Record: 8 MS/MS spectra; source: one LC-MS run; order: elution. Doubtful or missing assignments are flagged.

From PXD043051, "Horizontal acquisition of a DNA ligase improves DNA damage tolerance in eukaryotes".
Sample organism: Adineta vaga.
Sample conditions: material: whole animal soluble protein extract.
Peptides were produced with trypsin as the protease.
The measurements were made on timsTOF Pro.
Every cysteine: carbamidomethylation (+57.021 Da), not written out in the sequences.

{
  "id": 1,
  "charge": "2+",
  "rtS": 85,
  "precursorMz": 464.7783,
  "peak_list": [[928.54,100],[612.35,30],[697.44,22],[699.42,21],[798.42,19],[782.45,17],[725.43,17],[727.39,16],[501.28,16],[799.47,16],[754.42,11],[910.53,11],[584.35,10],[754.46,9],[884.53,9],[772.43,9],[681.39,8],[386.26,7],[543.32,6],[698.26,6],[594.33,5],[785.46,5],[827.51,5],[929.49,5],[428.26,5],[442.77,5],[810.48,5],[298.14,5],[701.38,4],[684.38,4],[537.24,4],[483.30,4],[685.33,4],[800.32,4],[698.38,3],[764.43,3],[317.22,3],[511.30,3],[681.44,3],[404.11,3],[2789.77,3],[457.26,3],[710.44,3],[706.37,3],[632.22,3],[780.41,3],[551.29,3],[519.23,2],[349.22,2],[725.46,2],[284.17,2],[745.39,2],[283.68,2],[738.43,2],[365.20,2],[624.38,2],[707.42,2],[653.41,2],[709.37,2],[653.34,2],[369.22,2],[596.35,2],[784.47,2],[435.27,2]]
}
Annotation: y(3) +LGK at 317.22 | y(5) +PE at 543.32 | y(6) +R at 699.42 | y(7) +K at 827.51 | b(3) +TKR at 386.26 | b(4) +P at 483.30 | b(5) +E at 612.35 | b(6) +L at 725.43 | b(7) +G at 782.45 | y(7)-17 at 810.48 | b(5)-18 at 594.33 | b(6)-18 at 707.42 | a(5) at 584.35 | a(6) at 697.44 | a(7) at 754.46 | int. KRPE at 511.30
Candidate peptides:
#1 TKRPELGK [90%]
Molecular formula: C40H73N13O12
Share of listed intensity explained: 33%
Backbone bonds with an ion: 7 of 7
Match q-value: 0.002
Neutral mass: 927.542 Da
Residues whose order the peaks leave open: none

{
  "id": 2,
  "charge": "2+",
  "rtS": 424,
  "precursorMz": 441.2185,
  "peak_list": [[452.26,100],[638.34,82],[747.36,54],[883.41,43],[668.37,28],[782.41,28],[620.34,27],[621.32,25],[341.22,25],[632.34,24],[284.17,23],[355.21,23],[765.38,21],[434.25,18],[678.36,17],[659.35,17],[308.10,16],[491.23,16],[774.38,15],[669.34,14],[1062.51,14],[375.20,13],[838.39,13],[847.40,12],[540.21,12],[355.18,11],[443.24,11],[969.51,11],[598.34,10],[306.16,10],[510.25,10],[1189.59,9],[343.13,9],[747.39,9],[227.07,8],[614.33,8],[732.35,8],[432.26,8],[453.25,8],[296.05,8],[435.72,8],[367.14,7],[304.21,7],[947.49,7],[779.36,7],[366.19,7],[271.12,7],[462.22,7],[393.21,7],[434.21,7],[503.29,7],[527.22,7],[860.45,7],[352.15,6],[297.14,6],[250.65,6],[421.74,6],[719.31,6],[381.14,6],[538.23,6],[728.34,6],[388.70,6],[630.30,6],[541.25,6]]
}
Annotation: y(2) +HK at 284.17 | y(3) +A at 355.21 | y(4) +P at 452.26 | y(5) +W at 638.34 | b(4) at 527.22 | y(4)-18 at 434.25 | y(5)-17 at 621.32 | y(6)-17(2+) at 375.20 | b(2)-17 at 227.07 | int. PAH at 306.16 | int. WPA at 355.18
Candidate peptides:
#1 DQWPAHK [65%]
Neutral mass: 880.422 Da
Probably co-isolated: MKDSLDEAERK, 3+, precursor 441.22. Ions: y(3) at 432.26 | y(4) at 503.29 | y(5) at 632.34 | y(6) at 747.36 | y(7) at 860.45 | y(8) at 947.49 | y(9) at 1062.51

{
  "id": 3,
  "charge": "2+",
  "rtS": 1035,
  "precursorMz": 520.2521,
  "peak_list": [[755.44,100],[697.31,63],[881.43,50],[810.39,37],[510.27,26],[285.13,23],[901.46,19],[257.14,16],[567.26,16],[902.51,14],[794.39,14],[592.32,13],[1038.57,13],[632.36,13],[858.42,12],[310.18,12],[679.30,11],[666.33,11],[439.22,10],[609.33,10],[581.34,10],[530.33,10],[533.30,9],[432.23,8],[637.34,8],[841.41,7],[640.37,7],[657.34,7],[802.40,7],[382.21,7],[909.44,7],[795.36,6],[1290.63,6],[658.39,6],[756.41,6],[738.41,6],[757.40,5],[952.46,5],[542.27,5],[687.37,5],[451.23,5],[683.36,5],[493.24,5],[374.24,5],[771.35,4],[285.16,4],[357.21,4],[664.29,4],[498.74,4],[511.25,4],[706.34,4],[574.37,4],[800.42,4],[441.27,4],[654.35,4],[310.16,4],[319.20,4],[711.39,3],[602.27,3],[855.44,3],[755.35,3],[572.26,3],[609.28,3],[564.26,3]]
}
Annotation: y(2) +YK at 310.18 | y(3) +E at 439.22 | y(5) +EE at 697.31 | y(6) +I at 810.39 | y(7) +A at 881.43 | y(8) +A at 952.46 | y(5)-18 at 679.30 | precursor-18(2+) at 511.25
Candidate peptides:
#1 SAAIEEEYK [95%]
Molecular formula: C45H70N10O18
Share of listed intensity explained: 27%
Backbone bonds with an ion: 6 of 8
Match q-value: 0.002
Neutral mass: 1038.490 Da
Residues whose order the peaks leave open: Y8-K9

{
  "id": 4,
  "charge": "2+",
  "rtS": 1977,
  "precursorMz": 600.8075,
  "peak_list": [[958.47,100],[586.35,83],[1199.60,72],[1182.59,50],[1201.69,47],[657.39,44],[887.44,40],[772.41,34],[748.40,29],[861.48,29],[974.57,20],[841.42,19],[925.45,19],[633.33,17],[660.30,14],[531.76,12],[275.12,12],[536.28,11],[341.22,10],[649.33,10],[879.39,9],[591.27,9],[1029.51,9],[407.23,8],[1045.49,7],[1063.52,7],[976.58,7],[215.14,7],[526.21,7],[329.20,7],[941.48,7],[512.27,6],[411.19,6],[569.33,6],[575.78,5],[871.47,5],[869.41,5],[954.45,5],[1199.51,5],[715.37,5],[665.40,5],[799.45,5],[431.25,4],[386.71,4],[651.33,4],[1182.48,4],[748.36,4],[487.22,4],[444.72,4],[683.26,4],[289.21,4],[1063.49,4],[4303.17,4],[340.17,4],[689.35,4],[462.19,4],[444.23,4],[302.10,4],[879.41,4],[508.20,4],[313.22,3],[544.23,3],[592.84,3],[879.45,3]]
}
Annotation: y(4) at 586.35 | y(5) +A at 657.39 | y(5)(2+) at 329.20 | y(6) +D at 772.41 | y(6)(2+) at 386.71 | y(7) +D at 887.44 | y(7)(2+) at 444.23 | y(8) +A at 958.47 | y(9)(2+) +L at 536.28 | b(5) at 544.23 | y(4)-17 at 569.33 | b(4)-18 at 411.19 | b(5)-18 at 526.21 | a(2) at 215.14
Candidate peptides:
#1 ELADDAPWKR [98%]
Molecular formula: C53H81N15O17
Share of listed intensity explained: 39%
Backbone bonds with an ion: 6 of 9
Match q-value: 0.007
Neutral mass: 1199.600 Da
Residues whose order the peaks leave open: P7-R10

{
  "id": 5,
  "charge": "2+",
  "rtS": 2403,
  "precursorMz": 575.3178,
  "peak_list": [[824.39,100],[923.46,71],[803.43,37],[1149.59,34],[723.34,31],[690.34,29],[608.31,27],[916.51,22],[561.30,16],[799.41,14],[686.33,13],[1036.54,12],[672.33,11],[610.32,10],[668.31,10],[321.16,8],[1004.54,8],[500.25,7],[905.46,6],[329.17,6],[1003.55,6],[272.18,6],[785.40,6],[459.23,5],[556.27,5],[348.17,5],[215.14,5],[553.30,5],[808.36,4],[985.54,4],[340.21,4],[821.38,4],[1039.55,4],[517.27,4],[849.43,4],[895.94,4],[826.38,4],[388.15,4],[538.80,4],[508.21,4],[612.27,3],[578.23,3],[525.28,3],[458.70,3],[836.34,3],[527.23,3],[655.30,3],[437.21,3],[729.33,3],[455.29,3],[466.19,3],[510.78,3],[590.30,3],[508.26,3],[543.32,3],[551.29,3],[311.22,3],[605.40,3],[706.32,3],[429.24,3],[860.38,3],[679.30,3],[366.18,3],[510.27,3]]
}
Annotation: y(4) at 551.29 | y(5) +G at 608.31 | y(6) +D at 723.34 | y(7) +T at 824.39 | y(8) +V at 923.46 | y(9) +L at 1036.54 | y(2)-17 at 321.16 | y(6)-17 at 706.32 | int. TDGN at 388.15 | int. LVTD at 429.24
Candidate peptides:
#1 LLVTDGNVYR [99%]
Molecular formula: C51H84N14O16
Share of listed intensity explained: 41%
Backbone bonds with an ion: 6 of 9
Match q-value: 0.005
Neutral mass: 1148.621 Da
Residues whose order the peaks leave open: N7-R10
Probably co-isolated: FSLLEQNATK, 2+, precursor 575.81. Ions: y(5) at 561.30 | y(6) at 690.34 | y(7) at 803.43 | y(8) at 916.51

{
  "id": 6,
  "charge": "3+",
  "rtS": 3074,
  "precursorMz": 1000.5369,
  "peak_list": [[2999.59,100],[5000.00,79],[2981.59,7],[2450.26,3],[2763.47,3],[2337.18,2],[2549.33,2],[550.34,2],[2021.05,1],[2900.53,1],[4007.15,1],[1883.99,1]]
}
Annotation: y(16) at 1883.99 | y(17) +H at 2021.05 | y(20) +STQ at 2337.18 | y(21) +I at 2450.26 | y(22) +V at 2549.33 | y(24) +TI at 2763.47 | y(25) +H at 2900.53 | b(5) at 550.34 | precursor at 2999.59
Candidate peptides:
#1 VHTIVISTQHSPQVTQEQLRDDLLNK [90%]
Molecular formula: C129H215N39O43
Share of listed intensity explained: 57%
Backbone bonds with an ion: 7 of 25
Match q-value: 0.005
Neutral mass: 2998.589 Da
Residues whose order the peaks leave open: T3-I4, S7-Q9, S11-K26

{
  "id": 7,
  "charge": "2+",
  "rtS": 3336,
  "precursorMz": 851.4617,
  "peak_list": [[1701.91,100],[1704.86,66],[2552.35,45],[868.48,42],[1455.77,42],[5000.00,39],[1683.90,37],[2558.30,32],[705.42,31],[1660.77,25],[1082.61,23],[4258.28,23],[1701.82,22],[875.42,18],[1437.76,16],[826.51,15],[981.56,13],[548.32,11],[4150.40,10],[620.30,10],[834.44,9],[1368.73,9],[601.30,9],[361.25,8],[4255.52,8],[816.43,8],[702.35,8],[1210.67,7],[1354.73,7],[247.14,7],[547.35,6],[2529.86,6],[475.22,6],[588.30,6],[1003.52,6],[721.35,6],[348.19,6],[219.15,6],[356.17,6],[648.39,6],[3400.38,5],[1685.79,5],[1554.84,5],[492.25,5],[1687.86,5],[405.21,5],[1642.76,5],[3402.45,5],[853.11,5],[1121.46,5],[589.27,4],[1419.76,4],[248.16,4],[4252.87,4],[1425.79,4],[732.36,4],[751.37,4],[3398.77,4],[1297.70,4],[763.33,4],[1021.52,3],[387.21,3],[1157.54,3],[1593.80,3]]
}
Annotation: no assignments
Candidate peptides: unassigned
Neutral mass: 1700.909 Da

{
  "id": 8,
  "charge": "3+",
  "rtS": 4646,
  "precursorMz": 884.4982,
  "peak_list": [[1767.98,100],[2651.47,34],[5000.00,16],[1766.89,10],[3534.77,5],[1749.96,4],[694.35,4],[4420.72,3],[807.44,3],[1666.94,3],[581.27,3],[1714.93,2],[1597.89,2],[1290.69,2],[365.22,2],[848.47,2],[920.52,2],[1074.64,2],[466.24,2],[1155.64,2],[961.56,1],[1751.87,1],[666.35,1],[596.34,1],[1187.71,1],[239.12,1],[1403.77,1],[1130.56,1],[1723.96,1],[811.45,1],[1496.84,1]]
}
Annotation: y(14) at 1496.84 | b(10) at 1155.64 | b(14) at 1597.89 | y(8)-18 at 811.45 | precursor at 2651.47
Candidate peptides:
#1 [-17.0265]-QKALLDFLRSLDTLPQGPLTISNK [50%]
Neutral mass: 2650.473 Da